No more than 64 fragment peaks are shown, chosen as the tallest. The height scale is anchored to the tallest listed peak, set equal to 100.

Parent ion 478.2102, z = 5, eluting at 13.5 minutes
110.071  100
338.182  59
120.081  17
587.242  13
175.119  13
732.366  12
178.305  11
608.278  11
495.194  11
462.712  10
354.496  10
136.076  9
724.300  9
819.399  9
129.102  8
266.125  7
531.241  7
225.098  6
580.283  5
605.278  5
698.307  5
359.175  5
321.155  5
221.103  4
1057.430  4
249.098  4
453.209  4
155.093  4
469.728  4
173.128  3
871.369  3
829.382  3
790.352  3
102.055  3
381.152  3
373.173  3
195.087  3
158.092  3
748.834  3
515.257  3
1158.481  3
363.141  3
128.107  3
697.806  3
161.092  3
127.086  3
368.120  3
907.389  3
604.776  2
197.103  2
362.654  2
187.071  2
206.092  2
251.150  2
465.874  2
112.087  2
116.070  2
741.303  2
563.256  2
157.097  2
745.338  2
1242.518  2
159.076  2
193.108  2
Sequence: HQDNLHM[Oxidation]TGEFHGREEDYR
How sure: very strong
Other possibilities: n/a
Chemical formula: C99H143N33O35S | Precursor mass error: +0.0 ppm | Intensity explained: 67% | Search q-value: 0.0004 | Source protein: Titin-like (O3P69_009309, A0AAW0TA07)
Fragment matches:
102.06: imm E
110.07: imm H
112.09: imm R-NH3
120.08: imm F
136.08: imm Y
158.09: y1-NH3
159.08: internal TG
175.12: y1
187.07: internal GE
195.09: internal HG
249.10: b2-NH3
251.15: internal LH
266.13: b2
321.16: y2-NH3
338.18: y2
354.50: y8^3
363.14: b3-H2O
373.17: b6^2
381.15: b3
453.21: y3
462.71: y7^2
495.19: b4
531.24: y8^2
580.28: a5
604.78: y9^2
608.28: b5
697.81: y11^2
745.34: b6
907.39: y7-NH3

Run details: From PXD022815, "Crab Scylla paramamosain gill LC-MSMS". The sample is from Scylla paramamosain. The protease used was trypsin. Instrument: Orbitrap Fusion Lumos, HCD.